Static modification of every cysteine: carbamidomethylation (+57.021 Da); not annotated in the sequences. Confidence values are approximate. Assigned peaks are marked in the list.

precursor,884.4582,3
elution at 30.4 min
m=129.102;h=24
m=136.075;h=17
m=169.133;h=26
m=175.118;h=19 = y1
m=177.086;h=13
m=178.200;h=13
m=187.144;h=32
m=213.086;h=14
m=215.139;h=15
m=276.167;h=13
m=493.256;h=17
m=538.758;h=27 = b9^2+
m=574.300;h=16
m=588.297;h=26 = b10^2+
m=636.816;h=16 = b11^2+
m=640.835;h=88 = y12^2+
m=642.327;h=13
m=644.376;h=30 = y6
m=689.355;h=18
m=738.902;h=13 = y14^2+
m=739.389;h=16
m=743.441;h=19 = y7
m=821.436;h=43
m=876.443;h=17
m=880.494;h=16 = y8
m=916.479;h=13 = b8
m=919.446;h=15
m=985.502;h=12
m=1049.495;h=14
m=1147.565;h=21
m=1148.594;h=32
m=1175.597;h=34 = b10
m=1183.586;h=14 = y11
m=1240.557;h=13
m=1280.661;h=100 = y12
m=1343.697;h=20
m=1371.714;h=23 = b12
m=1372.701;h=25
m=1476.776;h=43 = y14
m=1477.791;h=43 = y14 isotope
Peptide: RKSVNTTECVPVPSSEHVAEIVGR (90%)
Mods: only the fixed ones
Formula: C111H187N35O38S
Precursor error: +1.2 ppm
Share of listed intensity explained: 53%
Precursor neutral mass: 2650.353 Da
Order not fixed by the main ion series: R1-E8, S14-E16, A19-G23

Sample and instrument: Recorded for this sample: run type: standard. The technique used to fragment the peptides was HCD. Sample: chemically synthesised peptides.